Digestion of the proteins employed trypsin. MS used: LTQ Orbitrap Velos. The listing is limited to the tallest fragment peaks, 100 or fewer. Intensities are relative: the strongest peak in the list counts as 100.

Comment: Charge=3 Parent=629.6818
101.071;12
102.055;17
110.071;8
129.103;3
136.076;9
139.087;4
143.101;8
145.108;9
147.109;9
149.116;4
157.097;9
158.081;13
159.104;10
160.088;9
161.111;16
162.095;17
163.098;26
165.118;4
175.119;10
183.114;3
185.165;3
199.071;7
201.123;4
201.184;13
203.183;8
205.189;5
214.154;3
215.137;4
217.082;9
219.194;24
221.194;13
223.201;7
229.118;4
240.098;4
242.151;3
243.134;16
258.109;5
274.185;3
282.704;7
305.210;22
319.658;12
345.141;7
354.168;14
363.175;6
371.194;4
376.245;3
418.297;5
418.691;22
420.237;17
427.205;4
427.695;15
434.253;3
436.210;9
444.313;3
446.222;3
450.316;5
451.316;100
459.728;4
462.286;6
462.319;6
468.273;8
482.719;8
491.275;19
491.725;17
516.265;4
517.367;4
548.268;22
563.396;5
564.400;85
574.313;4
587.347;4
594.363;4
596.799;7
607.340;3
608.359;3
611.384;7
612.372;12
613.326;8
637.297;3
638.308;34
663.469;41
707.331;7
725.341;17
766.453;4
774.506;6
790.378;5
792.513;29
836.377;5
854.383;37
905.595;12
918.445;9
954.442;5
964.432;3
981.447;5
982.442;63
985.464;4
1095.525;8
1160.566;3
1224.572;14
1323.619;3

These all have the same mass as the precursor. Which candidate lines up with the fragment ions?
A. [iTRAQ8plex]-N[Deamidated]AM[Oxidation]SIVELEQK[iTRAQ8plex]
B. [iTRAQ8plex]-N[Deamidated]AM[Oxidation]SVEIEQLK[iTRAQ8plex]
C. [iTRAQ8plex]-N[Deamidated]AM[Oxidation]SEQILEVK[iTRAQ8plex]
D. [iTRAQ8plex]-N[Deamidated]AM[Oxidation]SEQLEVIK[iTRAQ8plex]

[iTRAQ8plex]-N[Deamidated]AM[Oxidation]SEQLEVIK[iTRAQ8plex] (D).

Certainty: secure, 99%
Explained peaks: 451.316: y1, 564.400: y2, 282.704: y2 2+, 663.469: y3, 792.513: y4, 905.595: y5, 420.237: b1, 491.275: b2, 638.308: b3, 725.341: b4, 854.383: b5, 982.442: b6, 1095.525: b7, 1224.572: b8, 774.506: y4-H2O, 574.313: b3-CH4SO, 707.331: b4-H2O, 836.377: b5-H2O, 918.445: b6-CH4SO, 964.432: b6-H2O, 1160.566: b8-CH4SO, 954.442: a6, 199.071: int(SE-H2O), 201.123: int(EV-CO), 214.154: int(QL-CO), 215.137: int(LE-CO), 217.082: int(SE), 229.118: int(EV), 240.098: int(EQ-H2O), 242.151: int(QL), 243.134: int(LE), 258.109: int(EQ), 345.141: int(SEQ), 371.194: int(EQL), 101.071: immonium Q, 102.055: immonium E, 305.210: tag ion